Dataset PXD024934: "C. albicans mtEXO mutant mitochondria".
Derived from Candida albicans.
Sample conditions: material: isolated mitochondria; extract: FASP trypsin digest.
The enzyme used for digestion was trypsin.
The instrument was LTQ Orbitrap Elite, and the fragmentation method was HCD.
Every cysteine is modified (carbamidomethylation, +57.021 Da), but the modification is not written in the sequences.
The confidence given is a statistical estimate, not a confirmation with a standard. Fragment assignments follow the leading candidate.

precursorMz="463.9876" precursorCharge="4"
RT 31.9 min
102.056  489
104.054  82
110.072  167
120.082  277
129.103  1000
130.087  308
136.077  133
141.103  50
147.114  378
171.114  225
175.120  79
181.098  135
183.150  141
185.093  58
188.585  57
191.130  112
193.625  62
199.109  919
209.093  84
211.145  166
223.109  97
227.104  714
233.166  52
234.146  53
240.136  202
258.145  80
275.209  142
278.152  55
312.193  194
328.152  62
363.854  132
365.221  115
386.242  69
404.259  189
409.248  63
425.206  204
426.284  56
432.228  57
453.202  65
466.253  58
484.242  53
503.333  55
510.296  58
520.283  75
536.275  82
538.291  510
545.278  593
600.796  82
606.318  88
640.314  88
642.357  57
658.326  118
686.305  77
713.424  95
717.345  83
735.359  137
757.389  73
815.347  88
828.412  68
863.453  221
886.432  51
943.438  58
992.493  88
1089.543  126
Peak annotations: 102.056 = imm E, 129.103 = y1-H2O, 130.087 = y1-NH3, 147.114 = y1, 183.150 = a2, 193.625 = y3-H2O²⁺, 211.145 = b2, 275.209 = y2, 312.193 = b3, 328.152 = internal TPE, 363.854 = y9³⁺, 386.242 = y3-H2O, 409.248 = b4, 425.206 = internal PTPE, 432.228 = y7²⁺, 453.202 = internal PEPE, 484.242 = internal EPEK, 510.296 = a5, 520.283 = b5-H2O, 536.275 = y9-H2O²⁺, 538.291 = b5, 545.278 = y9²⁺, 600.796 = y10-H2O²⁺, 606.318 = y5, 658.326 = y11²⁺, 686.305 = internal PEKESD, 717.345 = y6-H2O, 735.359 = y6, 863.453 = y7, 992.493 = y8, 1089.543 = y9
Best candidate: LPTPEPEPEKESDEKK, confident
Calculated monoisotopic mass: 1851.9102 Da
Mass error: +6.0 ppm
Matched intensity: 56%
Cleavages seen: 11 of 15
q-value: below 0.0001
Protein: NADH dehydrogenase [ubiquinone] iron-sulfur protein 3, mitochondrial (ALI1, A0A1D8PJ73)
Location: 264-279
Species: Candida albicans
Observed mass: 1851.921 Da
Stretches of unproven order: L1-P2, P6-E7, S12-E14